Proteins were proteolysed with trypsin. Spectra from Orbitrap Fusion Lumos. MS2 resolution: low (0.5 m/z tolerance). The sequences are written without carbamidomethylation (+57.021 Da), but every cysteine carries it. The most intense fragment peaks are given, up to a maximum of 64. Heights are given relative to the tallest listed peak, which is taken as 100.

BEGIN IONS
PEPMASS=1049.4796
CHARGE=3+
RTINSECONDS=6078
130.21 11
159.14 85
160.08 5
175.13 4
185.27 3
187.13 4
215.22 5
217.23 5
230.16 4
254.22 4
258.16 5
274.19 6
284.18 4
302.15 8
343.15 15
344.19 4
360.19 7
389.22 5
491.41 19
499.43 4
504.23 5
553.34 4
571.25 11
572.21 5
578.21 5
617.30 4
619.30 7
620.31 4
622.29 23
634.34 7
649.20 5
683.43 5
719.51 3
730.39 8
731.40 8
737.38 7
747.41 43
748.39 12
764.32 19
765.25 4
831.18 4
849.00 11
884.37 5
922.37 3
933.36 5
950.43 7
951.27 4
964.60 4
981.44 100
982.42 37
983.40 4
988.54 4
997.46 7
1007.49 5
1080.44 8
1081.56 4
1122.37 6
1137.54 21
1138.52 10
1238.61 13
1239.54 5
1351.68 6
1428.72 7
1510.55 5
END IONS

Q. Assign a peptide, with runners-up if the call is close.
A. LPM[+15.9949]NFQPYDSDADWVITGVPFDMATSGR, 0.99

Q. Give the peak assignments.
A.
mz,ion
175.13,y1 +R
622.29,y6
737.38,y7 +D
884.37,y8 +F
981.44,y9 +P
1080.44,y10 +V
1137.54,y11 +G
1238.61,y12 +T
1351.68,y13 +I
619.30,b5
747.41,b6 +Q
1007.49,b8 +PY
1122.37,b9 +D
1510.55,b13
849.00,b14++ +W
215.22,y2-NH3
302.15,y3-NH3
730.39,b6-NH3
491.41,y5 or y9++
159.14,immonium W
620.31,b5 M+1
748.39,b6 M+1
982.42,y9 M+1
1081.56,y10 M+1
1138.52,y11 M+1
1239.54,y12 M+1